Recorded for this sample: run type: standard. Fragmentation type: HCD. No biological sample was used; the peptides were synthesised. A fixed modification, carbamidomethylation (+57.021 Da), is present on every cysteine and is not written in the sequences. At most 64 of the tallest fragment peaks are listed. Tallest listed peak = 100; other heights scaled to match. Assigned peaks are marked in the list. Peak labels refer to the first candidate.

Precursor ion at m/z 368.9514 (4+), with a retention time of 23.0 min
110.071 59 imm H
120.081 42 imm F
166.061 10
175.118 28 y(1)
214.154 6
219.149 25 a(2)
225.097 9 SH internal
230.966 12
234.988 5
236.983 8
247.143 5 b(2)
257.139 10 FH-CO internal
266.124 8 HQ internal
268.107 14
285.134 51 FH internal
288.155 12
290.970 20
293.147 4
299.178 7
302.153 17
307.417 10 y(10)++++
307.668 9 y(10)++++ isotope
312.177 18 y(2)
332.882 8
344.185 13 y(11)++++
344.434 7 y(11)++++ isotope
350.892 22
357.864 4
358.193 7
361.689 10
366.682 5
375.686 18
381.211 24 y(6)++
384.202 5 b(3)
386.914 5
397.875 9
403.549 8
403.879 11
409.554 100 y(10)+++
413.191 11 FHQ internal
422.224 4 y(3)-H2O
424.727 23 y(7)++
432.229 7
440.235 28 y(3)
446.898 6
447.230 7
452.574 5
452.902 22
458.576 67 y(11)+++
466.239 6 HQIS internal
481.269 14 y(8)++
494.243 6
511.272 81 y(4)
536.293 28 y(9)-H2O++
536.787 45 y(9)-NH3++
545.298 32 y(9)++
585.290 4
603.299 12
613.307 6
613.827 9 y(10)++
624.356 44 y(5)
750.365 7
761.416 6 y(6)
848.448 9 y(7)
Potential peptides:
* VFHQISHLAQHR - secure
Theoretical neutral mass: 1471.7797 Da
Error: -2.1 ppm
Matched intensity: 73%
Observed mass: 1471.776 Da
Residues the ladder does not order: none